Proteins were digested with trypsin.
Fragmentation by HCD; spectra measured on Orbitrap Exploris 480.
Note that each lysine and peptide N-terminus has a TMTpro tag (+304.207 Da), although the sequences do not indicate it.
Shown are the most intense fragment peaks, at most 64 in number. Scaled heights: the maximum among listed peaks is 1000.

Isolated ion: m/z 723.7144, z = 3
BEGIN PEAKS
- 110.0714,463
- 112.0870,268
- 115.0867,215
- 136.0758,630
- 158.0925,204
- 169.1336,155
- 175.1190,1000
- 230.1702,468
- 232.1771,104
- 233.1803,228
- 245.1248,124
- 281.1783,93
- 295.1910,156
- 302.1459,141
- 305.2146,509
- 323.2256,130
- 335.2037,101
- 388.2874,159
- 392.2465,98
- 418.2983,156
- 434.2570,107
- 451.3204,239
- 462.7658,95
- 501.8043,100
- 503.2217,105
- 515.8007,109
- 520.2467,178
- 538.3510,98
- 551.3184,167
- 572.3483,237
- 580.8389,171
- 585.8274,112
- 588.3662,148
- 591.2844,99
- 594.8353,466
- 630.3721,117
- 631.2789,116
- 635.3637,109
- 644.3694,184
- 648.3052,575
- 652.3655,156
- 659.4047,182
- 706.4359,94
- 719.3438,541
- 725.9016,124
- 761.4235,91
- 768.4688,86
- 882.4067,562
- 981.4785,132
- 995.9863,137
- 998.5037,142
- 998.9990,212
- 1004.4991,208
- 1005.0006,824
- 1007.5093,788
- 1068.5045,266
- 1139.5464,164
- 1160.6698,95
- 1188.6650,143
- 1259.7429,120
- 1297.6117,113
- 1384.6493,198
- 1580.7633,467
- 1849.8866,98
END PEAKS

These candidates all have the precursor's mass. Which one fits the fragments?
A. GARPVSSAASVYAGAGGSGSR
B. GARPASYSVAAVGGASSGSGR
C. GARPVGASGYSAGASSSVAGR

GARPVSSAASVYAGAGGSGSR, listed as A.

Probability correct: 0.99
What each peak is:
175.1190	y1
136.0758	immonium Y
648.3052	y8
882.4067	y10
719.3438	y9
305.2146	cleaved tag
1580.7633	y18
594.8353	b10(2+)
112.0870	immonium R-NH3
1068.5045	y12
572.3483	b3-NH3
158.0925	y1-NH3
1384.6493	y16
644.3694	b11(2+)
520.2467	y6
551.3184	b9(2+)
1139.5464	y13
295.1910	b3(2+)
1188.6650	b10
302.1459	y3-NH3
981.4785	y11
245.1248	y2-NH3
725.9016	b12(2+)
631.2789	y8-NH3
1297.6117	y15
585.8274	b10-H2O(2+)
635.3637	b11-H2O(2+)
515.8007	b8(2+)
503.2217	y6-NH3
335.2037	b4-NH3(2+)
591.2844	y7
1160.6698	a10
761.4235	b13(2+)
768.4688	b5-NH3